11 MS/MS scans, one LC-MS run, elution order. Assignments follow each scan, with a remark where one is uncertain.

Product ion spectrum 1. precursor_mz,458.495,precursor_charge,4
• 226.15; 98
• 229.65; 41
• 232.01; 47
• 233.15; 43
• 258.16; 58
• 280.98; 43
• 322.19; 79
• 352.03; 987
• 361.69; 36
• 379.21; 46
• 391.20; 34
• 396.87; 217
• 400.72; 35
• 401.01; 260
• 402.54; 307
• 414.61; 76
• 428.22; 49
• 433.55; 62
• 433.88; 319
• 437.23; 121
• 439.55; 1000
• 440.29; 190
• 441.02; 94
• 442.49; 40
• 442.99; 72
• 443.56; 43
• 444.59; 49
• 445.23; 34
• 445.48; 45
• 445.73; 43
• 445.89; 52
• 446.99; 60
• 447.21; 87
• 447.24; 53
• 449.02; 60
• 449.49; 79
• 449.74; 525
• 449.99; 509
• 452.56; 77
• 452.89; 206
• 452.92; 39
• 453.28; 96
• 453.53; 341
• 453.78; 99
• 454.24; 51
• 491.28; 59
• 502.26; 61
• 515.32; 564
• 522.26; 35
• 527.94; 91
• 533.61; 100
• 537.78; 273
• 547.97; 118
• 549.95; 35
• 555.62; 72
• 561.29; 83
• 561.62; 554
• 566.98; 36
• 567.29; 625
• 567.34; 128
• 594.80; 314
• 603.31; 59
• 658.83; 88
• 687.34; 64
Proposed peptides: {"M(+15.99)SIRRAGSAGANQGPKTL": "very likely, 90%"}
Formula: C74H131N27O25S
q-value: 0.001
Protein's organism: Chlamydomonas reinhardtii
Assignments: 229.65 y_4^2+, 233.15 y_2, 258.16 y_5^2+, 322.19 y_6^2+, 379.21 y_7^2+, 396.87 b_12^3+, 439.55 b_13^3+, 440.29 y_4-18, 454.24 parent-17^4+, 502.26 b_10^2+, 515.32 y_5, 533.61 b_16^3+, 537.78 b_11^2+, 567.29 b_17^3+, 594.80 b_12^2+, 658.83 b_13^2+, 687.34 b_14^2+

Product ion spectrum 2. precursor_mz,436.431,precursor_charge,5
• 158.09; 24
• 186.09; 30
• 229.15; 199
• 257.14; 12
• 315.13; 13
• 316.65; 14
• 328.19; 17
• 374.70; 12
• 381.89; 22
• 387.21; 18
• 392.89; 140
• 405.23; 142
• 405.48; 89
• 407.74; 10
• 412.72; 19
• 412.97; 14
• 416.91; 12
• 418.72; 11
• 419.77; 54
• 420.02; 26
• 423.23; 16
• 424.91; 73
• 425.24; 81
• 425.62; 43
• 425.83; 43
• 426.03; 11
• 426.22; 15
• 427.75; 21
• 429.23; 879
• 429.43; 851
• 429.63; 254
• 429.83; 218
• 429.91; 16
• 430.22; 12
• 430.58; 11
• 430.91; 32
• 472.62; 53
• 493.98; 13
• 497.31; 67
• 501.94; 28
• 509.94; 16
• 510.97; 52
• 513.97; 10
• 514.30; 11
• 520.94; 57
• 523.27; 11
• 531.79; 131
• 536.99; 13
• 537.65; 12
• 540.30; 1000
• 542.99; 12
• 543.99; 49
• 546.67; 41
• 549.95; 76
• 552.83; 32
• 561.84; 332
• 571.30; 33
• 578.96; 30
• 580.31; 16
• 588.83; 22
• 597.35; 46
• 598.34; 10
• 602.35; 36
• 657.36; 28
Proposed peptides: {"SRLSSSGPKAEELPRSRSSF": "very likely, 90%"}
Formula: C91H152N30O32
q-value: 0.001
Protein's organism: Chlamydomonas reinhardtii
Assignments: 257.14 b_5-18^2+, 418.72 y_7^2+, 501.94 y_13^3+, 520.94 y_14^3+, 549.95 y_15^3+, 578.96 y_16^3+

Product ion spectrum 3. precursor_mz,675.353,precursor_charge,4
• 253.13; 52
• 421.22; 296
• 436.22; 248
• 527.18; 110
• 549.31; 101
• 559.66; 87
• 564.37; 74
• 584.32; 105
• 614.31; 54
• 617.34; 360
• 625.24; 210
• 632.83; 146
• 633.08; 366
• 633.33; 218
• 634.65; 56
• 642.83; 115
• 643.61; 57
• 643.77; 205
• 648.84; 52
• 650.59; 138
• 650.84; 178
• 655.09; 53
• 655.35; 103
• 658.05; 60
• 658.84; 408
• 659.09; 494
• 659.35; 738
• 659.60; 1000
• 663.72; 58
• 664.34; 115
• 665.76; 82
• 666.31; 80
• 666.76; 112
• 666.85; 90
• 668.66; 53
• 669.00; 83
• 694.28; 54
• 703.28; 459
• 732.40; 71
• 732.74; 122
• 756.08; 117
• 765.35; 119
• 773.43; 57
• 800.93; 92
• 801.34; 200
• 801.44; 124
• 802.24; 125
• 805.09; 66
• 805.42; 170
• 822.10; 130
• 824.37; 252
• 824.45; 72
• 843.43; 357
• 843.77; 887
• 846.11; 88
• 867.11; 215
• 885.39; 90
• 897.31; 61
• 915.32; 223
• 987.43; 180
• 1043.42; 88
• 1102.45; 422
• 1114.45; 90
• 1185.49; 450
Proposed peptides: {"VADM(+15.99)AAKGM(+15.99)DYEKEKLKKRIDNL": "very likely, 90%"}
Formula: C115H196N32O38S2
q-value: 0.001
Protein's organism: Chlamydomonas reinhardtii
Assignments: 559.66 y_13^3+, 564.37 y_9^2+, 632.83 y_21^4+, 633.08 y_21^4+ isotope, 633.33 y_21^4+ 2nd isotope, 650.59 y_22^4+, 650.84 y_22^4+ isotope, 732.40 y_18^3+, 732.74 y_18^3+ isotope, 756.08 y_19^3+, 805.09 y_20^3+, 805.42 y_20^3+ isotope, 843.43 y_21^3+, 843.77 y_21^3+ isotope, 867.11 y_22^3+, 1185.49 b_11

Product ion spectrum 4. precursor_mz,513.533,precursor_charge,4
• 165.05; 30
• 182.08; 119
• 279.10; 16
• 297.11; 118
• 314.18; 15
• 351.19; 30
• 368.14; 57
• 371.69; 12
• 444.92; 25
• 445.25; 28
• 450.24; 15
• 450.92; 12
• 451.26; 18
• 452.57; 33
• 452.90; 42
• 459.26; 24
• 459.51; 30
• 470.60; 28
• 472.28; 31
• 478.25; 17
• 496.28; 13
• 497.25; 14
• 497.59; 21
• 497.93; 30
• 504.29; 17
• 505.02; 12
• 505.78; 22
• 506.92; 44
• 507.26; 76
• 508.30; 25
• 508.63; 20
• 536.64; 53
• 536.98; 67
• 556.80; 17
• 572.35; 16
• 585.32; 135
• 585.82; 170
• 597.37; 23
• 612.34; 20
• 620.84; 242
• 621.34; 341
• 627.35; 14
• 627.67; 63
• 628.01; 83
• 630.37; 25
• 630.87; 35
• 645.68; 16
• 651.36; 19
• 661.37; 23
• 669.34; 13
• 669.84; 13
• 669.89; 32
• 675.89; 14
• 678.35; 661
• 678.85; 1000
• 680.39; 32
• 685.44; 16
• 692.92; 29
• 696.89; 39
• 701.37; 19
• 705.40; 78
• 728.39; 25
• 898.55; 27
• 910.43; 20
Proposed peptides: {"VATGDVKLRQPGQPGPRQF": "very likely, 90%"}
Formula: C90H147N29O26
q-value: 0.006
Protein's organism: Chlamydomonas reinhardtii
Assignments: 351.19 y_6^2+, 450.92 b_13^3+, 451.26 b_13^3+ isotope, 536.64 y_14^3+, 536.98 y_14^3+ isotope, 627.67 y_17^3+, 628.01 y_17^3+ isotope, 651.36 y_18^3+, 675.89 b_13^2+, 701.37 y_6

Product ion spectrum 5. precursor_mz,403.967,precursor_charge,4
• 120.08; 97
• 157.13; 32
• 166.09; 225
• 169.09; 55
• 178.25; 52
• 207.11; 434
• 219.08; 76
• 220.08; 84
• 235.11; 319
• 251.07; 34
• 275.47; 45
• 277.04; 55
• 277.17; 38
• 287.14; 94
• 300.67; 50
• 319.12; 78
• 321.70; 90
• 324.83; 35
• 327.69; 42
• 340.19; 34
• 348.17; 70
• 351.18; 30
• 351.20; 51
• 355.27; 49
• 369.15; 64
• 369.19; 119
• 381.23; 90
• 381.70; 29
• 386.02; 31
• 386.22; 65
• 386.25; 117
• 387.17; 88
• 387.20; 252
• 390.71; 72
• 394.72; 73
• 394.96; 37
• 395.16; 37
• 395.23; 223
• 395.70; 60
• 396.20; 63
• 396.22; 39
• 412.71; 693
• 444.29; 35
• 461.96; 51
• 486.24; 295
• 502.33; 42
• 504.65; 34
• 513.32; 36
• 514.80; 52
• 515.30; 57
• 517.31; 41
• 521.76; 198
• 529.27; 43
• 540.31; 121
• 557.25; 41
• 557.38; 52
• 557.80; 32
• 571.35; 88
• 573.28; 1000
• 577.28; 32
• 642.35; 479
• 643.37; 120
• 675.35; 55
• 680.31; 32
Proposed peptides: {"KLISEAFPSHTVHF": "very likely, 90%"}
Formula: C76H113N19O20
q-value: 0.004
Assignments: 120.08 imm(F), 166.09 y_1, 275.47 y_7^3+, 277.17 b_5-18^2+, 321.70 b_6^2+, 348.17 y_9^3+, 355.27 b_3, 386.22 b_7-18^2+, 395.23 b_7^2+, 412.71 y_7^2+, 486.24 y_8^2+, 521.76 y_9^2+, 571.35 b_5, 577.28 y_10-18^2+

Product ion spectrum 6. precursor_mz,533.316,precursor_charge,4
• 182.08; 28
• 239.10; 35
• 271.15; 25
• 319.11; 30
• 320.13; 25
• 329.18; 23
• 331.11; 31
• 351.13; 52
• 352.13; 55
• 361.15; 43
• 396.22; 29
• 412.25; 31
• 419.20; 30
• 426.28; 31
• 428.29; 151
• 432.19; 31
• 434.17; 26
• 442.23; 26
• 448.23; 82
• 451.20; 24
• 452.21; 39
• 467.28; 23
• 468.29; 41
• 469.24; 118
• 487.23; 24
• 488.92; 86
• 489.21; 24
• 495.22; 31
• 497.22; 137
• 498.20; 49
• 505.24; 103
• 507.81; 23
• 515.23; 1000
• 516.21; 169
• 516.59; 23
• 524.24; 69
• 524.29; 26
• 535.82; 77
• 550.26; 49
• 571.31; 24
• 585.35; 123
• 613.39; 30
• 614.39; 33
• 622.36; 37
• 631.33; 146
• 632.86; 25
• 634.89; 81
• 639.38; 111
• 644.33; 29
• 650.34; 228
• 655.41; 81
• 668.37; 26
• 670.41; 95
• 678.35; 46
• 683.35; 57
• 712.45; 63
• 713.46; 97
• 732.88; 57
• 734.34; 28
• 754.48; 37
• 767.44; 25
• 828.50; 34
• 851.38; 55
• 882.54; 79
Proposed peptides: {"(+42.01)-AEHGLKIAVVGPQRTGKTLL": "very likely, 90%"}
Formula: C95H164N28O27
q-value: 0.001
Protein's organism: Chlamydomonas reinhardtii
Assignments: 396.22 b_7^2+, 535.82 y_10^2+, 550.26 b_5, 585.35 y_11^2+, 614.39 y_6-18, 634.89 y_12^2+, 670.41 y_13^2+, 678.35 b_6

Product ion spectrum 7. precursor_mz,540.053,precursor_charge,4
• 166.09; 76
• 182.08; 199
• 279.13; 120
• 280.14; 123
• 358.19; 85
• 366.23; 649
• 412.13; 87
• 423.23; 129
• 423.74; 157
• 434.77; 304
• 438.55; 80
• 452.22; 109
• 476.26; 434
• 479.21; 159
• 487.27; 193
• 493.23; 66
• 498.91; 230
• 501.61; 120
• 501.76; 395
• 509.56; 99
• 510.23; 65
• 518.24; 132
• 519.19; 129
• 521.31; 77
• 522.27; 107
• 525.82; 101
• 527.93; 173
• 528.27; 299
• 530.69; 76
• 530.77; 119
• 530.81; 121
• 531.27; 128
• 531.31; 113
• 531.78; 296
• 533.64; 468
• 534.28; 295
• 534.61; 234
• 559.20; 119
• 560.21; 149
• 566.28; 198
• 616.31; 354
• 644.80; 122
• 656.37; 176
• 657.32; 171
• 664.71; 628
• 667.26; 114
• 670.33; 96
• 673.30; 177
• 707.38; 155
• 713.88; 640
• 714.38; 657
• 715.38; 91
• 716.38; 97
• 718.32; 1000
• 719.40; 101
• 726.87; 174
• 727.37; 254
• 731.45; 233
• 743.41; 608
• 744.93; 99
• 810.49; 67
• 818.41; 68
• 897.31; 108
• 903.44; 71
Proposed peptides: {"NLVLKKDGGEASVDPLKAGVF": "very likely, 90%"}
Formula: C97H161N25O30
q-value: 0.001
Protein's organism: Chlamydomonas reinhardtii
Assignments: 166.09 y_1, 366.23 y_7^2+, 423.74 y_8^2+, 434.77 b_8^2+, 476.26 b_14^3+, 521.31 y_5, 656.37 b_13^2+, 664.71 b_20^3+, 713.88 b_14^2+, 714.38 b_14^2+ isotope, 731.45 y_7

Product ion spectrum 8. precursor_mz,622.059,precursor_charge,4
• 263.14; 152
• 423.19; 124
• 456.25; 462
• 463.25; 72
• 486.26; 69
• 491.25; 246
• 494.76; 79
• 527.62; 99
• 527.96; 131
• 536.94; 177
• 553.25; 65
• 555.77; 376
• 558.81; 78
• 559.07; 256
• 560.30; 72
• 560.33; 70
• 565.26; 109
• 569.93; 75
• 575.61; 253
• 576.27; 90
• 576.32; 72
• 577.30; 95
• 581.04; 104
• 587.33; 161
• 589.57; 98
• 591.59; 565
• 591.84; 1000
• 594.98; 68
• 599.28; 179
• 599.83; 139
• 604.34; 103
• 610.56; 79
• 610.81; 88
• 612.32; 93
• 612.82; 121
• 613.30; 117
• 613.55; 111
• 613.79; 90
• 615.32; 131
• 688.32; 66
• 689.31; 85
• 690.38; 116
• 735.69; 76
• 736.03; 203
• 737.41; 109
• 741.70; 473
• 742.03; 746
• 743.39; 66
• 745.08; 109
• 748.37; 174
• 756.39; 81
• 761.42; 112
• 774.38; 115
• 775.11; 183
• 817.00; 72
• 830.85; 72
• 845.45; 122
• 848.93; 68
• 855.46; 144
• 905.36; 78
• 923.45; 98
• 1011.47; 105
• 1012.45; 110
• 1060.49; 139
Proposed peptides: {"C(+57.02)GEVKESDLARLHNDAIKADPF": "very likely, 90%"}
Formula: C106H169N31O36S
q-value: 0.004
Protein's organism: Chlamydomonas reinhardtii
Assignments: 263.14 y_2, 486.26 EVKE internal, 527.62 y_14^3+, 527.96 y_14^3+ isotope, 575.61 b_15^3+, 577.30 y_5, 594.98 y_16^3+, 599.28 b_16^3+, 690.38 y_6, 741.70 b_20^3+, 742.03 b_20^3+ isotope, 748.37 b_13^2+, 761.42 y_7, 905.36 b_8

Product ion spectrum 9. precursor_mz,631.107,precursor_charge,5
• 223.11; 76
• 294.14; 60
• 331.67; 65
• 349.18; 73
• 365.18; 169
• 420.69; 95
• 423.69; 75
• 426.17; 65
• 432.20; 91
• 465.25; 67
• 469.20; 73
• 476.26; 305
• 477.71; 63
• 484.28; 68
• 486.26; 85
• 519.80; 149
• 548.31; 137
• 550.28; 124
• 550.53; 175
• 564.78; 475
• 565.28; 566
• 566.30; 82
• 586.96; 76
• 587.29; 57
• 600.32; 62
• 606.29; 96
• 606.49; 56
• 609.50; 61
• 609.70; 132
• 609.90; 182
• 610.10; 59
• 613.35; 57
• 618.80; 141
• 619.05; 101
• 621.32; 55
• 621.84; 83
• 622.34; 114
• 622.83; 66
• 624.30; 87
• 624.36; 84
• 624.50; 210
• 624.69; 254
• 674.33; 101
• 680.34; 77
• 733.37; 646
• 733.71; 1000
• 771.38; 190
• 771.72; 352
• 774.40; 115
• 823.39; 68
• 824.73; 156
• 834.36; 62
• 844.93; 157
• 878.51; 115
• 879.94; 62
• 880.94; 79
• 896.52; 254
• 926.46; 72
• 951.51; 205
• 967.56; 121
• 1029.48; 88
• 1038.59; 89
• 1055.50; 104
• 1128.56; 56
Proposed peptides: {"HIVDTNC(+57.02)NPGLADHFIPANDDARNSIKF": "toss-up, 60%"}
Assignments: 331.67 b_6-18^2+, 420.69 b_7^2+, 465.25 b_4, 469.20 b_8-17^2+, 477.71 b_8^2+, 566.30 b_5, 674.33 y_12^2+, 680.34 b_6, 733.37 y_20^3+, 733.71 y_20^3+ isotope, 771.38 y_21^3+, 771.72 y_21^3+ isotope, 824.73 y_22^3+

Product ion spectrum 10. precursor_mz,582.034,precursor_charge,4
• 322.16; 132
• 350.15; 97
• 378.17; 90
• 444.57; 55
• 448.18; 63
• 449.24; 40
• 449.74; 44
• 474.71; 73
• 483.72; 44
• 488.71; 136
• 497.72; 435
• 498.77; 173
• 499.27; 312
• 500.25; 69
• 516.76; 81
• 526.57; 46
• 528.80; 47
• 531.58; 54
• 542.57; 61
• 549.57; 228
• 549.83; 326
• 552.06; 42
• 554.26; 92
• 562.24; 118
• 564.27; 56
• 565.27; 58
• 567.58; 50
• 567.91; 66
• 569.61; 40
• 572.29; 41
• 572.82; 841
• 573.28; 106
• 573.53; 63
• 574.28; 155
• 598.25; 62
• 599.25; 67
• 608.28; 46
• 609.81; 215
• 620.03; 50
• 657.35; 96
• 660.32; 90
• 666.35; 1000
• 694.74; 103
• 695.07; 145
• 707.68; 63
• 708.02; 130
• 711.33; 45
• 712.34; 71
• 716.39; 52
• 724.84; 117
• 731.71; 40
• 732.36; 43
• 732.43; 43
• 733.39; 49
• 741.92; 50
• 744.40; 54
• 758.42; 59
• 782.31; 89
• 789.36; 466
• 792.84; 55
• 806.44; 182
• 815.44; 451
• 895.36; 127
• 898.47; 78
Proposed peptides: {"HMLPEDDGVLERAEGTKIEW": "very likely, 90%"}
Formula: C101H157N27O34S
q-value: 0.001
Protein's organism: Chlamydomonas reinhardtii
Assignments: 444.57 y_11^3+, 448.18 b_8^2+, 488.71 b_9-18^2+, 497.72 b_9^2+, 531.58 b_14^3+, 554.26 b_10^2+, 573.28 y_15^3+, 608.28 b_5, 609.81 y_10^2+, 657.35 y_11-18^2+, 666.35 y_11^2+, 707.68 b_19^3+, 733.39 y_6, 744.40 y_13^2+, 895.36 b_8

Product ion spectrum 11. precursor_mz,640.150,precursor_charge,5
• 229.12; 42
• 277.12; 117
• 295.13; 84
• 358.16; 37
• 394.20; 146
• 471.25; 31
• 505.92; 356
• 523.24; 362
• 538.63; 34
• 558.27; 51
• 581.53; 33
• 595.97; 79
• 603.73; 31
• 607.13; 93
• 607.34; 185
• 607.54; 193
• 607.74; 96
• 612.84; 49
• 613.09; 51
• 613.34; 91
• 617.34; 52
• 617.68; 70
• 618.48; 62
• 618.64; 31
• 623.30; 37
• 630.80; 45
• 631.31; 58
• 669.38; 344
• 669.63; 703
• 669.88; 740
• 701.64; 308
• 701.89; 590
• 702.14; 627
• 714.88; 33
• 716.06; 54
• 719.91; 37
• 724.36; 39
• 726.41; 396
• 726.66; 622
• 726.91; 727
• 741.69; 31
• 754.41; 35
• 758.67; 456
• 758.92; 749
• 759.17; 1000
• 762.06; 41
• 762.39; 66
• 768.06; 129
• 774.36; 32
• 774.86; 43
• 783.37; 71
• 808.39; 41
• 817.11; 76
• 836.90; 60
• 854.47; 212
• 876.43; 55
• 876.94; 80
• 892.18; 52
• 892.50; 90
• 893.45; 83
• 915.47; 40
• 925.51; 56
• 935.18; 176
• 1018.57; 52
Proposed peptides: {"IDIRAIREKEASGVPDVPGAASSKLLEVEF": "toss-up, 60%"}
Assignments: 229.12 b_2, 277.12 y_2-18, 295.13 y_2, 394.20 y_3, 523.24 y_4, 617.34 b_17^3+, 617.68 b_17^3+ isotope, 716.06 b_21^3+, 854.47 b_25^3+, 925.51 b_17^2+, 935.18 b_27^3+

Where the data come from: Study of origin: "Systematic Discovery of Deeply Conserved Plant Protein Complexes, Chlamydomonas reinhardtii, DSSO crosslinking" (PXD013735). The material is from Chlamydomonas reinhardtii. Conditions of this sample: run type: fraction series; strain: UTEX 90; material: whole-cell native extract; treatment: DSSO crosslinking (0.5 mM, 1 hour); extract: size exclusion chromatography fraction of native extract; fraction: SEC fraction 14. Enzyme: chymotrypsin. Acquisition: CID on Orbitrap Fusion Lumos.